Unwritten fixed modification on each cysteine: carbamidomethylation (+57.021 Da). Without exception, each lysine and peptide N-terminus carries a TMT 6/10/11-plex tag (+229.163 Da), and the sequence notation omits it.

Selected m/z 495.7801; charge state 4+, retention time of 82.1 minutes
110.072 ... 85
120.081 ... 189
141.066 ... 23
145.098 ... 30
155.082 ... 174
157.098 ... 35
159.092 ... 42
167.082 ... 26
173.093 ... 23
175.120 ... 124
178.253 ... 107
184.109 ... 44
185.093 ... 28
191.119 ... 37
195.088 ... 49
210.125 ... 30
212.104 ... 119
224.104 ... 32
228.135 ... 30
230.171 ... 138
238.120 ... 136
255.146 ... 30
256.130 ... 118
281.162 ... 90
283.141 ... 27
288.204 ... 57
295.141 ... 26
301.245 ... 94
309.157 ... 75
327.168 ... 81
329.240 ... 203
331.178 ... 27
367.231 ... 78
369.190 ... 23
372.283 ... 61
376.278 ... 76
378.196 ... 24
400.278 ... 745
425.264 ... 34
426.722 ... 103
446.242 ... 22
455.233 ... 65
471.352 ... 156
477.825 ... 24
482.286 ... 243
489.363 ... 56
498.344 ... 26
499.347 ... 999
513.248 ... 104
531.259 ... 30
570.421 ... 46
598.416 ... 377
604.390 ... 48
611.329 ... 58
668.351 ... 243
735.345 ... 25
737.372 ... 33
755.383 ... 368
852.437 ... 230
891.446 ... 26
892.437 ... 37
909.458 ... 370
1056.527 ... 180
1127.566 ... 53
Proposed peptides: {"VAVVPGTAFGPSGEGHIR": "99%"}
Modified residues: only the fixed ones
Mass error: +6.1 ppm
Protein match: Aminotransferase (Dhaf_2403, B8FTJ7)
Location: 344-361
Measured neutral mass: 1979.091 Da
Explained peaks: 110.072: imm. H; 120.081: imm. F; 145.098: TA-CO internal; 155.082: PG internal; 157.098: PS-CO internal; 167.082: PS-H2O internal; 173.093: TA internal; 175.120: y1; 185.093: PS internal; 195.088: GH internal; 230.171: tag ion; 238.120: PGT-H2O internal; 256.130: PGT internal; 288.204: y2; 301.245: a1; 327.168: PGTA internal; 329.240: b1; 369.190: y7-H2O++; 372.283: a2; 378.196: y7++; 400.278: b2; 425.264: y3; 426.722: y8++; 455.233: y9++; 471.352: a3; 482.286: y4; 499.347: b3; 531.259: PGTAFG internal; 570.421: a4; 598.416: b4; 611.329: y5; 668.351: y6; 737.372: y7-H2O; 755.383: y7; 852.437: y8; 891.446: y9-H2O; 892.437: y9-NH3; 909.458: y9; 1056.527: y10; 1127.566: y11

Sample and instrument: The sample analysed here came from Desulfitobacterium hafniense DCB-2. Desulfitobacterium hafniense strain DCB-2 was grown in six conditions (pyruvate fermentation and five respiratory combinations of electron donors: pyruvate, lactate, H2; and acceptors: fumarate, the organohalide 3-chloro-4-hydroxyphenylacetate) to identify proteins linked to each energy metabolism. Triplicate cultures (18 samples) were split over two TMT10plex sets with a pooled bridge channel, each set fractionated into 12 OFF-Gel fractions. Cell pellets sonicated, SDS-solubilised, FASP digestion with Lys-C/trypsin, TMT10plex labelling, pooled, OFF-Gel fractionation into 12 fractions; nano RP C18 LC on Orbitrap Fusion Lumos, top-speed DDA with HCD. Recorded for this sample: strain: DCB-2; material: cells; extract: OFF-Gel peptide fraction; fraction: 09. Digestion protease: trypsin. Which instrument and fragmentation? Orbitrap Fusion Lumos and HCD.